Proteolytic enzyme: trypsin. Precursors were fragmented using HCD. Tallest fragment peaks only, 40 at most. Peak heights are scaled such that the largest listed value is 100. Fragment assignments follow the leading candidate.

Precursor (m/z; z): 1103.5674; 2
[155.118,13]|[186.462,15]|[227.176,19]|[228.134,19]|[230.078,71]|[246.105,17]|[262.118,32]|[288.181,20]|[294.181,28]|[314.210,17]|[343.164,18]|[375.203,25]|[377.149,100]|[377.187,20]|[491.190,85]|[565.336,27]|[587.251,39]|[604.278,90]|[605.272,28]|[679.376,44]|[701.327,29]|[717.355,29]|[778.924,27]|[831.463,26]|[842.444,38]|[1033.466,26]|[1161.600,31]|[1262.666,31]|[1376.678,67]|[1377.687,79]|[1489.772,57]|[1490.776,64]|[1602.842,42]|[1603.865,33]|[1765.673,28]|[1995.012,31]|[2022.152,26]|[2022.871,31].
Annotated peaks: internal IL 227.176, internal NI 228.134, b2 230.078, internal FN 262.118, y2 294.181, internal FNI 375.203, b3 377.149, b4 491.190, y5 565.336, b5-NH3 587.251, b5 604.278, y6 679.376, b6 717.355, y7 842.444, y10 1161.600, y11 1262.666, y12 1376.678, y12 iso1 1377.687, y13 1489.772, y13 iso1 1490.776, y14 1602.842
What it could be:
1. NDFNILLNTATFYNALSFK	very strong, 99%
PTMs: none; Molecular formula: C103H152N24O30; Precursor error: +4.4 ppm; Intensity explained: 72%; Cleavages seen: 12 of 18; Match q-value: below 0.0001; Neutral mass: 2205.120 Da; Residues whose order the peaks leave open: N1-D2, A10-F12, A15-S17, F18-K19